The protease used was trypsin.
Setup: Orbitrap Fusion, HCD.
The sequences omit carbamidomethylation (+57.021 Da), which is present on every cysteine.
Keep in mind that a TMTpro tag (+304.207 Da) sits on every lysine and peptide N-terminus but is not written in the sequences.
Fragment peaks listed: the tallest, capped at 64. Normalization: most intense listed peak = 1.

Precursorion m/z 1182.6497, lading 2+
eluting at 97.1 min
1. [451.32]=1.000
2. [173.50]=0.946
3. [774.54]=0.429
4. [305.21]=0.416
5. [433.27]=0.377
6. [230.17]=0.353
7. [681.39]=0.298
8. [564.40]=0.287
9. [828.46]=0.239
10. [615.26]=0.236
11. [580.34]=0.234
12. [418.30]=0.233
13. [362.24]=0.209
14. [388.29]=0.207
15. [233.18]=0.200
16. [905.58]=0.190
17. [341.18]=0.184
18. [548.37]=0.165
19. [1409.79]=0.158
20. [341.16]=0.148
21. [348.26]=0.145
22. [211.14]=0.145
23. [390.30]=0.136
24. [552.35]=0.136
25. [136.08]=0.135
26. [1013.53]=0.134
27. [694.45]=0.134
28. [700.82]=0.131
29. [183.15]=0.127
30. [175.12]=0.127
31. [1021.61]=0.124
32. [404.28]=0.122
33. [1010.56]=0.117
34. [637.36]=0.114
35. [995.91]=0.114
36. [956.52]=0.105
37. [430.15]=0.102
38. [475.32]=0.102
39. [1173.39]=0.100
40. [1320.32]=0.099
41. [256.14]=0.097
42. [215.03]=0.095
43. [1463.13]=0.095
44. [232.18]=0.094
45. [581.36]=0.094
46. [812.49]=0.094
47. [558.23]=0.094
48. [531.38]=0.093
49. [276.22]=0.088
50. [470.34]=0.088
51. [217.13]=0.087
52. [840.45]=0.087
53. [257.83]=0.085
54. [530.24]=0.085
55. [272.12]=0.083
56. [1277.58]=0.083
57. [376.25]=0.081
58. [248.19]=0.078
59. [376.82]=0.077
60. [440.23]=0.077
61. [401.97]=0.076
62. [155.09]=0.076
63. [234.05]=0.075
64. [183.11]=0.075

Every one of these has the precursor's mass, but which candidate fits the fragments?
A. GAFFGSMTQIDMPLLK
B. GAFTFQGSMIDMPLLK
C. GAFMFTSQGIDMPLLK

Result: B, GAFTFQGSMIDMPLLK. Ion types: b and y; matched: 7 for A, 11 for B and 7 for C.

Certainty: 0.99
Fragment annotation: 451.32 is y1; 774.54 is y4; 305.21 is intact tag; 433.27 is b2; 681.39 is b4; 564.40 is y2; 828.46 is b5; 580.34 is b3; 362.24 is b1; 905.58 is y5; 552.35 is a3; 1013.53 is b7; 956.52 is b6